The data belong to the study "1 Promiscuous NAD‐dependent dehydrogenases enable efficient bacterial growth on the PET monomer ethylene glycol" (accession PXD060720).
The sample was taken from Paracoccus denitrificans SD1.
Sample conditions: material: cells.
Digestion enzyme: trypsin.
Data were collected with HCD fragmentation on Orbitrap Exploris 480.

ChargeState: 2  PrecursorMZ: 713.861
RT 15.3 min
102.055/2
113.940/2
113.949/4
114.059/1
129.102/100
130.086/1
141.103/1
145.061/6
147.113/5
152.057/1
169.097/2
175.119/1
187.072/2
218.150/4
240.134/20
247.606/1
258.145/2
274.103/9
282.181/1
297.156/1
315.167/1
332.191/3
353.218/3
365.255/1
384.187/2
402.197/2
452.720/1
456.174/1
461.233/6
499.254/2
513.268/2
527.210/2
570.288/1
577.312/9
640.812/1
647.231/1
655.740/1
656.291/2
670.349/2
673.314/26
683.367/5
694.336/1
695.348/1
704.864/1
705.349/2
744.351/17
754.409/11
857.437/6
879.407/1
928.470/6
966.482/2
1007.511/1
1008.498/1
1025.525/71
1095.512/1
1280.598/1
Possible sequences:
1. SGEKPALAPDENAK: 0.99
Formula: C60H99N17O23 | Theoretical neutral mass: 1425.7100 Da | Matched intensity: 94% | Bonds covered: 12 of 13 | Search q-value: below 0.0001 | Source protein: Aconitase (Pden_4567, A1BAT6) | Order taken from the database: P9-D10
Labelled peaks:
mz,ion
129.102,y1-H2O
1025.525,y10
673.314,y6
240.134,internal-EK-H2O
744.351,y7
754.409,b8
577.312,y11^2
274.103,b3
928.470,y9
461.233,y4
145.061,b2
857.437,y8
147.113,y1
683.367,b7
218.150,y2
332.191,y3
353.218,internal-PALA
258.145,internal-EK
384.187,b4-H2O
513.268,y10^2
499.254,b5
402.197,b4
656.291,y6-NH3
705.349,prec-NH3^2
169.097,internal-PA
102.055,imm(E)
670.349,y13^2
527.210,internal-PDENA
966.482,b10
187.072,internal-GE
1280.598,b13
1008.498,y10-NH3
704.864,prec-H2O^2
282.181,internal-PAL
570.288,b6
1007.511,y10-H2O
640.812,b13^2
130.086,y1-NH3
141.103,internal-PA-CO
315.167,y3-NH3
456.174,internal-PDEN